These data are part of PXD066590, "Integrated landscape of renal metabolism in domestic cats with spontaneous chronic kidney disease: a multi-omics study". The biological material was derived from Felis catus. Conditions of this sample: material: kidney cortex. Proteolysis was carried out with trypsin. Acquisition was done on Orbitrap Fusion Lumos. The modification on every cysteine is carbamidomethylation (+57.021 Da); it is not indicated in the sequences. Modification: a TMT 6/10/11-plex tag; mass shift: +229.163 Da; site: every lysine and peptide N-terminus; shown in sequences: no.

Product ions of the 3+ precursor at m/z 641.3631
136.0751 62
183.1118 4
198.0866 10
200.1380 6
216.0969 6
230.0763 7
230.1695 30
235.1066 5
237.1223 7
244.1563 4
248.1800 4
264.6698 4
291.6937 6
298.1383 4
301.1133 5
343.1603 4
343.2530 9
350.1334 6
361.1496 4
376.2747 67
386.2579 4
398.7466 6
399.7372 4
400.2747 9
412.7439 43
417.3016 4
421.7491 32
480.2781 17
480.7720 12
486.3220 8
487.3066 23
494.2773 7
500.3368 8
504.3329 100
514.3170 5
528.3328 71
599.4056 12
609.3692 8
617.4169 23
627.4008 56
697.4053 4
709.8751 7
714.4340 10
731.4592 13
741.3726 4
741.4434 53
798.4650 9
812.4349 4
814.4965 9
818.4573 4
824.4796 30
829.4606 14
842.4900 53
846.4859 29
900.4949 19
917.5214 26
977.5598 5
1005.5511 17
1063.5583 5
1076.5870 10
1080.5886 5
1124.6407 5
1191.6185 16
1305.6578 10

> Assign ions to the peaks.
* 136.0751 = Y immonium
* 198.0866 = internal-NT-H2O
* 216.0969 = internal-NT
* 230.0763 = internal-DN
* 230.1695 = cleaved tag
* 235.1066 = internal-YA
* 244.1563 = y2-NH3++
* 301.1133 = internal-ADN
* 343.1603 = internal-DNL
* 343.2530 = b1+
* 350.1334 = internal-YAD
* 376.2747 = y1+
* 400.2747 = b2+
* 486.3220 = y2-H2O+
* 487.3066 = y2-NH3+
* 500.3368 = a3+
* 504.3329 = y2+
* 528.3328 = b3+
* 599.4056 = y3-H2O+
* 617.4169 = y3+
* 627.4008 = b4+
* 714.4340 = y4-NH3+
* 731.4592 = y4+
* 741.4434 = b5+
* 814.4965 = a6+
* 824.4796 = b6-H2O+
* 829.4606 = y5-NH3+
* 842.4900 = b6+
* 846.4859 = y5+
* 900.4949 = y6-NH3+
* 917.5214 = y6+
* 977.5598 = a7+
* 1005.5511 = b7+
* 1063.5583 = y7-NH3+
* 1076.5870 = b8+
* 1080.5886 = y7+
* 1191.6185 = b9+
* 1305.6578 = b10+

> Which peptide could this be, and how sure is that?
#1 LGQVNTYADNLQK	high, 99%

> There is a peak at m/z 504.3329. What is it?
m/z 504.3329: y2+, the last 2 residues (QK), charge 1+.